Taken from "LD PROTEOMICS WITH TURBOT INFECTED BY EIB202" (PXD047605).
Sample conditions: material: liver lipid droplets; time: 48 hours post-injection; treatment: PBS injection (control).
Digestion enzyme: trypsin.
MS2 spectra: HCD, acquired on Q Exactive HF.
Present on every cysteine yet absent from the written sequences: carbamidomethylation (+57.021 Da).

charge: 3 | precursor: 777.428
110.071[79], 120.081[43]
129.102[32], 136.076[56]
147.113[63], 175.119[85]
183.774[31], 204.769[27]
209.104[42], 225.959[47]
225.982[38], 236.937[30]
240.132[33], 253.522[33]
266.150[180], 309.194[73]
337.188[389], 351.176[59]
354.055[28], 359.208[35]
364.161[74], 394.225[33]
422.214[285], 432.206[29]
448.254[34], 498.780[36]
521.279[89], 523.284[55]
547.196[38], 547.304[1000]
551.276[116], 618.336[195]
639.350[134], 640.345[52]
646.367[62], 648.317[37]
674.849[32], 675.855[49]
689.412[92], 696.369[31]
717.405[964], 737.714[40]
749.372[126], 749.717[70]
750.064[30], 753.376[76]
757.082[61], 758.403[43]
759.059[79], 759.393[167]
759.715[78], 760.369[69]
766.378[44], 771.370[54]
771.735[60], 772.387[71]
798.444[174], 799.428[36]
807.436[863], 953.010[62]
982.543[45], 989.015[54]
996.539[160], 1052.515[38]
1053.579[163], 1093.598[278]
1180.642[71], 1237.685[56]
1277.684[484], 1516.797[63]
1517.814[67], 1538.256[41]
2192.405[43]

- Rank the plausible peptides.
  HAAAAPVVPPAAPSPPTPATSGPLR
Estimated confidence: secure, 99%
Could also be: nothing close

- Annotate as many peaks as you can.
  y1+ 175.119, y8+ 798.444, y10+ 996.539, y10++ 498.780, y11+ 1093.598, y11++ 547.304, y12+ 1180.642, y13+ 1277.684, y13++ 639.350, y16+ 1516.797, y17++ 807.436, b2+ 209.104, b4+ 351.176, b5+ 422.214, b7+ 618.336, b8+ 717.405, b8++ 359.208, b11+ 982.543, b12+ 1053.579, b14+ 1237.685, a8+ 689.412, precursor-NH3+++ 771.735, AAP internal 240.132, PPA internal 266.150, PPAA internal 337.188, immonium H 110.071

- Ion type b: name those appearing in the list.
  b2, b4, b5, b7, b8, b11, b12 and b14.